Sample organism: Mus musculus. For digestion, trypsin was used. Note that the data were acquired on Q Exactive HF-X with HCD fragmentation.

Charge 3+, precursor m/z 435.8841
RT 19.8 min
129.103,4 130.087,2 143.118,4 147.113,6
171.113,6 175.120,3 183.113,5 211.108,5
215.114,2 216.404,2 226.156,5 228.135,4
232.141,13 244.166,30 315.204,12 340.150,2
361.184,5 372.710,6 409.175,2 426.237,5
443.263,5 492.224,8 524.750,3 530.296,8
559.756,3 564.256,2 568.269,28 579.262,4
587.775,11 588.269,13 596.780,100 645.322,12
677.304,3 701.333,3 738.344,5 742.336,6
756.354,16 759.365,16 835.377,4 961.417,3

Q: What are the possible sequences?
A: LGSGRGTGQMEGR - 99%

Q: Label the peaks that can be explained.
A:
  143.118 a2
  171.113 b2
  175.120 y1
  215.114 y2-NH3
  232.141 y2
  361.184 y3
  492.224 y4
  524.750 y10++
  559.756 y11-NH3++
  568.269 y11++
  587.775 y12-H2O++
  588.269 y12-NH3++
  596.780 y12++
  677.304 y6
  835.377 y8

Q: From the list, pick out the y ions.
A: y1, y2, y3, y4, y6, y8, y10, y11 and y12.